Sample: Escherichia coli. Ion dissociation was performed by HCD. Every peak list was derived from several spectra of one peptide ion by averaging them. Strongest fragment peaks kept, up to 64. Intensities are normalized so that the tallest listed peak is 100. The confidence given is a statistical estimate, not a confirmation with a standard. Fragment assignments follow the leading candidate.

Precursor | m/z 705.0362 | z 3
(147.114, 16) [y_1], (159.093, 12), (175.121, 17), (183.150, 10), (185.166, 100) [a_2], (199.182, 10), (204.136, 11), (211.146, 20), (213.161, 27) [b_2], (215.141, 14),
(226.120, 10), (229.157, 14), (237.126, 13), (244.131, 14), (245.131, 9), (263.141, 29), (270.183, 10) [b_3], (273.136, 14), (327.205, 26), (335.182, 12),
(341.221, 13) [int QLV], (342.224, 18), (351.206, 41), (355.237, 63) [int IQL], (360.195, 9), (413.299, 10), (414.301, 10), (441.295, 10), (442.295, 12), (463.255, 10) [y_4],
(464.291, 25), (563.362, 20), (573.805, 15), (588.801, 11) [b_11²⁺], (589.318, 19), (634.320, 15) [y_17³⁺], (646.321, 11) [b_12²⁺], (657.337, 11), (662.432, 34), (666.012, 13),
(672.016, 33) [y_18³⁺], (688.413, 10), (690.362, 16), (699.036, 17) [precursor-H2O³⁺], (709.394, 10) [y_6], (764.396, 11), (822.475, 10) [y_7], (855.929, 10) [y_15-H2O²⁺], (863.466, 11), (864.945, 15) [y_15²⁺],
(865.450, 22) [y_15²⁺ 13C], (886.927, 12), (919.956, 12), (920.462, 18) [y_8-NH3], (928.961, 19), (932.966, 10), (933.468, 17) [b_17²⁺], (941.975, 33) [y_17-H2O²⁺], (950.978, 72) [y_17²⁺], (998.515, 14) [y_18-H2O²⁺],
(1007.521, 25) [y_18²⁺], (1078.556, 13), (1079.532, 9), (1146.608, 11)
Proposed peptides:
1. VLGDKIQLVGDDLFVTNTK plus a potassium ion in place of a proton (+37.956 Da), site not determined (almost certain)
Protein match: Enolase (eno, P0A6P9) | Organism: Escherichia coli